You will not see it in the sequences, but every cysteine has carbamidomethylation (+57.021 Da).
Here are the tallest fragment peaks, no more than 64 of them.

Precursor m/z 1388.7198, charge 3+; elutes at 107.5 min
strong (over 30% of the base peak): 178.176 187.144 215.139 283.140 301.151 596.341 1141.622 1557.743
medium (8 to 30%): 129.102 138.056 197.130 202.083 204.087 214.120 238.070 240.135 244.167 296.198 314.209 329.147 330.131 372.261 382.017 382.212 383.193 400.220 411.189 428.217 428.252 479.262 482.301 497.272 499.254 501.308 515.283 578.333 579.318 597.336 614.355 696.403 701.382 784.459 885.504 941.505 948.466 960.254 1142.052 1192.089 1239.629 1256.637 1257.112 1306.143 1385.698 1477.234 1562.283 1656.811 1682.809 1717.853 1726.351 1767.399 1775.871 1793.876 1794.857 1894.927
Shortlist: {"TLVNSVVAQEAVTQ[+0.9840]IVEVGTMVTHVGDEN[+0.9840]GQAAIAEEKPK": "60%", "another sequence or form": "40%"}
Observed mass: 4163.138 Da
Annotated peaks: y_1-18 129.102, a_2 187.144, b_2-18 197.130, internal NS 202.083, internal VN 214.120, b_2 215.139, y_2 244.167, internal VNS-18 283.140, b_3-18 296.198, internal VNS 301.151, b_3 314.209, internal AQE 329.147, internal AEE 330.131, y_3 372.261, internal VNSV 400.220, internal VAQE 428.217, b_4 428.252, b_5-18 497.272, y_4 501.308, b_5 515.283, b_6-18 596.341, b_6 614.355, b_7-17 696.403, y_6 701.382, b_8 784.459, y_8 885.504, y_11 1141.622, y_22^2 1142.052, y_12-17 1239.629, y_12 1256.637, y_13 1385.698, y_28^2 1477.234, y_15 1557.743, y_30^2 1562.283, y_16 1656.811, y_33-17^2 1717.853, y_33^2 1726.351, y_34-17^2 1767.399, y_34^2 1775.871, y_17 1793.876, y_18 1894.927

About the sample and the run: Peptides were produced with trypsin as the protease. Spectra were acquired by HCD fragmentation; the instrument was Orbitrap Fusion Lumos.